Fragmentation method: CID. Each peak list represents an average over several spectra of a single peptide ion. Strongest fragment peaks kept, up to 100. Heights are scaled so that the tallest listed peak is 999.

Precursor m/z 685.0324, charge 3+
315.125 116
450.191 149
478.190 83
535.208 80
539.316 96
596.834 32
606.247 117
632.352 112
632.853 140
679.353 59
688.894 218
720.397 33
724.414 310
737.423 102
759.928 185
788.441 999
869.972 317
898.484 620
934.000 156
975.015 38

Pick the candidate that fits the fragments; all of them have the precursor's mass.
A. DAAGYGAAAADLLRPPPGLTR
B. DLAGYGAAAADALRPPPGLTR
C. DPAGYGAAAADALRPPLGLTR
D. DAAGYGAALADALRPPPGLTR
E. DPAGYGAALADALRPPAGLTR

Answer: D
Matched b and y ions stand at 12 for A, 4 for B, 0 for C, 15 for D and 0 for E.

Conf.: almost certain, 99%
Identified fragments: 315.125: b4 | 450.191: a5 | 478.190: b5 | 535.208: b6 | 539.316: y10++ | 596.834: y11++ | 606.247: b7 | 632.352: y12++ | 632.853: y12++ isotope | 679.353: p-NH3+++ | 688.894: y13++ | 720.397: y7-NH3 | 724.414: y14++ | 737.423: y7 | 759.928: y15++ | 788.441: y16++ | 869.972: y17++ | 898.484: y18++ | 934.000: y19++